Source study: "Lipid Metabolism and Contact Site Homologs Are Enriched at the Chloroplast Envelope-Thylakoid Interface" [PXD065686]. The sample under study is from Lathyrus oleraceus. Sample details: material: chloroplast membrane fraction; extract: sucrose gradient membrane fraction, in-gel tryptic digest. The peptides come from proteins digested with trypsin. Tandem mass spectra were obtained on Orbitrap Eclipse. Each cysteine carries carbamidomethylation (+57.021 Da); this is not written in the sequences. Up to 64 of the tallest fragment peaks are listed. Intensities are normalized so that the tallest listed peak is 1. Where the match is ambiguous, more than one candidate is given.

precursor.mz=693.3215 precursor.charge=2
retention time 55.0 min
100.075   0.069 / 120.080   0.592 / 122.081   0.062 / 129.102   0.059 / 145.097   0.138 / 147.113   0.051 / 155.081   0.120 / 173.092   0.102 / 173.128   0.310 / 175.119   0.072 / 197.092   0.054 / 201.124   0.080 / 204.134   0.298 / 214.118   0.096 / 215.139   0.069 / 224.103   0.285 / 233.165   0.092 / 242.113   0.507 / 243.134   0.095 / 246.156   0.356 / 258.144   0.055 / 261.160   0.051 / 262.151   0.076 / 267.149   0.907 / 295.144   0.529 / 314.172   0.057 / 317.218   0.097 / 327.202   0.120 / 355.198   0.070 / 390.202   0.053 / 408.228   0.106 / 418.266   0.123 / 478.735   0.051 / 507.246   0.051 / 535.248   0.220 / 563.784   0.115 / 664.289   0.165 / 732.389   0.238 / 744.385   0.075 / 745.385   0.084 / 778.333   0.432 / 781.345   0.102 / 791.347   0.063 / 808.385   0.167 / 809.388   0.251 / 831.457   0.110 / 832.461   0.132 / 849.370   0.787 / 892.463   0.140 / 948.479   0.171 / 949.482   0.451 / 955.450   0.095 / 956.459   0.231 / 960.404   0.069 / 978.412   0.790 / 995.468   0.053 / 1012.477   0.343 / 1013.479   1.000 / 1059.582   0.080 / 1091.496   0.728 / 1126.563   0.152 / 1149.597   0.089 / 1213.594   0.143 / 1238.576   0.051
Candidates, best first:
#1 FFLEANESSDAR (99%)
Elemental formula: C60H88N16O22
Matched intensity: 46%
Bonds covered: 9 of 11
From protein: Uncharacterized protein (KIW84_051591, A0A9D4WMH7)
Measured neutral mass: 1384.628 Da
Residues whose order the peaks leave open: S8-D10
Fragment matches: 120.080 (immonium F) | 175.119 (y1) | 215.139 (int LE-CO) | 233.165 (int FL-CO) | 243.134 (int LE) | 246.156 (y2) | 261.160 (int FL) | 267.149 (a2) | 295.144 (b2) | 314.172 (int LEA) | 390.202 (int FLE) | 408.228 (b3) | 535.248 (y5) | 664.289 (y6) | 778.333 (y7) | 849.370 (y8) | 960.404 (y9-H2O) | 978.412 (y9) | 1091.496 (y10) | 1238.576 (y11)
Probable second peptide in the scan: ATSLGFDM(ox)QTLGK, charge 2, m/z 692.84; its peaks: 147.113 (y1) | 173.092 (b2) | 204.134 (y2) | 317.218 (y3) | 418.266 (y4) | 808.385 (y7) | 955.450 (y8) | 1012.477 (y9)